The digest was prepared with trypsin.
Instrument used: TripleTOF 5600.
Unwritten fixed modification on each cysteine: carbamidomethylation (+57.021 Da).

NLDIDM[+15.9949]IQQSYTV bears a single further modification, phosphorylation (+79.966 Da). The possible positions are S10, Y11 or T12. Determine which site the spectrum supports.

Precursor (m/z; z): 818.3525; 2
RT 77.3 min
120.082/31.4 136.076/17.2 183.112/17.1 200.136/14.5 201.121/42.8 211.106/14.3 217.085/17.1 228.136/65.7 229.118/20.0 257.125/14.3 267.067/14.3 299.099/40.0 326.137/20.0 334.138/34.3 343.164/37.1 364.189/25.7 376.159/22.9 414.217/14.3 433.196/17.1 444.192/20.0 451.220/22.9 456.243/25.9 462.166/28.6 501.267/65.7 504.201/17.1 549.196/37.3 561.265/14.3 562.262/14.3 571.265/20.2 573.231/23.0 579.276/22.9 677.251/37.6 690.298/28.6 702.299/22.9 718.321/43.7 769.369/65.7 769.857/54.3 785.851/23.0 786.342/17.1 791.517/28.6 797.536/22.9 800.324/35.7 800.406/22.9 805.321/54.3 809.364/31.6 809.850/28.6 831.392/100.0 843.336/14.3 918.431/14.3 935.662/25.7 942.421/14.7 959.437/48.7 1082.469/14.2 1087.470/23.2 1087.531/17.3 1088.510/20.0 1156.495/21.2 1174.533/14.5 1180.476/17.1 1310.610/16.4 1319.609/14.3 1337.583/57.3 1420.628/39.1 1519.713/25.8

The modification sits at T12, so the peptide is NLDIDM[+15.9949]IQQSYT[+79.9663]V. Checked against y2 at 299.099 and b11 at 1337.583: T12 fits, no fit for Y11. What is seen for y2 at 299.099, y3 at 462.166 and b11 at 1337.583 fits T12 and does not fit S10.

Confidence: almost certain, 99%
Peaks accounted for: Y immonium at 136.08, a2 at 200.14, y2-H3PO4 at 201.12, b2-NH3 at 211.11, b2 at 228.14, int. LD at 229.12, int. QQ at 257.13, y2 at 299.10, b3-NH3 at 326.14, b3 at 343.16, y3-H3PO4 at 364.19, y4-H3PO4 at 451.22, b4 at 456.24, y3 at 462.17, y4 at 549.20, b5 at 571.27, y5-H3PO4 at 579.28, y5 at 677.25, b6 at 718.32, p-H3PO4++ at 769.37, y6 at 805.32, p-NH3++ at 809.85, b7 at 831.39, b8-NH3 at 942.42, b8 at 959.44, y9-H3PO4 at 1082.47, b10 at 1174.53, y9 at 1180.48, y11-H3PO4 at 1310.61, b11-H2O at 1319.61, b11 at 1337.58, b12-H3PO4 at 1420.63